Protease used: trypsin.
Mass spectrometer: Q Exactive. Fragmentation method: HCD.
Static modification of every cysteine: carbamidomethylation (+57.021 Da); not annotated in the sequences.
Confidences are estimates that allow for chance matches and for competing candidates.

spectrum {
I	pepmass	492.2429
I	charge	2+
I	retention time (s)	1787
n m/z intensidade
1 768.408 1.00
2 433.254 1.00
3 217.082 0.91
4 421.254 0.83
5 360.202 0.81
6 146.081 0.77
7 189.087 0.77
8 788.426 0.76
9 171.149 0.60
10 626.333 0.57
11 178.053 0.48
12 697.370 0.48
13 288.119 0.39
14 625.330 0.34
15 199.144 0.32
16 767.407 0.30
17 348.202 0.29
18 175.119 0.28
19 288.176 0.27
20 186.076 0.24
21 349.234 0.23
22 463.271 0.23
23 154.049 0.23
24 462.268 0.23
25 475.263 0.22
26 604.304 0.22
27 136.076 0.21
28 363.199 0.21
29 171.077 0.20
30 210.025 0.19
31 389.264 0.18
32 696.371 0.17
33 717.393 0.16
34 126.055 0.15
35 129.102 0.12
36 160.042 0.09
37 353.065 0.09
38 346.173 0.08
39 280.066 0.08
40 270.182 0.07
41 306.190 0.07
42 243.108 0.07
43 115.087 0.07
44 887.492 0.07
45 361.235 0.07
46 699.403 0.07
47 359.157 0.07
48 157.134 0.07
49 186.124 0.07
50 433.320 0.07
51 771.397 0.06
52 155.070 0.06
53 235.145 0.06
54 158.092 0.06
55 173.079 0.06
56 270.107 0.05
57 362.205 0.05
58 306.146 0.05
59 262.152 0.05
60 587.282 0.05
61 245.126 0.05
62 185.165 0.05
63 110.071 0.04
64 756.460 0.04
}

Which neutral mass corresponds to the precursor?
From (m/z − 1.00728) × 2 we get 982.471 Da.

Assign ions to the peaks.
immonium Y	136.076
y1-NH3	158.092
y1	175.119
a2	189.087
b2	217.082
y2-NH3	245.126
y2	262.152
b3-H2O	270.107
b3	288.119
AAY internal	306.146
y3-NH3	346.173
b4	359.157
y3	363.199
y4	462.268
y5	625.330
y6	696.371
y7	767.407

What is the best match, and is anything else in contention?
SEAAYVTSR
Chance of being right: 99%
Could also be: none close

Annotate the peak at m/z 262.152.
m/z 262.152 is y2: the last 2 residues (SR), charge 1+.

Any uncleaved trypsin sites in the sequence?
None were missed.

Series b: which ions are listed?
b2, b3 and b4.